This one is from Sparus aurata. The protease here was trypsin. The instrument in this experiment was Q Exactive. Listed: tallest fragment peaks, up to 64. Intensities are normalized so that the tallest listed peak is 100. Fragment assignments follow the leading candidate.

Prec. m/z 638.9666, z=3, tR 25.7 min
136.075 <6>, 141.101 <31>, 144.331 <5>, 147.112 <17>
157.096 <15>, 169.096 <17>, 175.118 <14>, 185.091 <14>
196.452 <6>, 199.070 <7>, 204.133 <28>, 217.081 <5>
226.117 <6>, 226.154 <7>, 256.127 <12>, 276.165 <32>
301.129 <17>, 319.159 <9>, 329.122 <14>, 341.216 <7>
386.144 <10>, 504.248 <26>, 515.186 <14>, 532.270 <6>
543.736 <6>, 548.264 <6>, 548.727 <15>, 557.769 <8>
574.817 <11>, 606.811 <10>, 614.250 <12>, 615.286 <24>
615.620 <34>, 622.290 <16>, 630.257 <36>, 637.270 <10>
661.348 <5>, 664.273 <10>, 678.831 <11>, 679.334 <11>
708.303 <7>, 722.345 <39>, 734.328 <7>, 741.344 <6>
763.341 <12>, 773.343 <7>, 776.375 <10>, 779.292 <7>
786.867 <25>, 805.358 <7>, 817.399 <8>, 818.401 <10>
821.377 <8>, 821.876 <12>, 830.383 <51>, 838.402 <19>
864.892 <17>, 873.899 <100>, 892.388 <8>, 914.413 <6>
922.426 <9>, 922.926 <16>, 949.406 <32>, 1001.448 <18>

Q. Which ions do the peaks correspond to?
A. y1 = 175.118, y4 = 504.248, y7 = 773.343, y10(2+) = 557.769, y11(2+) = 622.290, y12(2+) = 678.831, y13(2+) = 722.345, y14(2+) = 786.867, y15(2+) = 830.383, y16(2+) = 873.899, y17(2+) = 922.426, y17(3+) = 615.286, b2 = 169.096, b3 = 256.127, y15-H2O(2+) = 821.377, y15-NH3(2+) = 821.876, y16-H2O(2+) = 864.892, a2 = 141.101, int(PS-CO) = 157.096, int(PS) = 185.091, int(SE-H2O) = 199.070, int(SE) = 217.081, y17(3+) M+1 = 615.620, y12(2+) M+1 = 679.334, y17(2+) M+1 = 922.926

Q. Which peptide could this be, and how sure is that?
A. APSSESLEQGRGPDSNQR (very strong)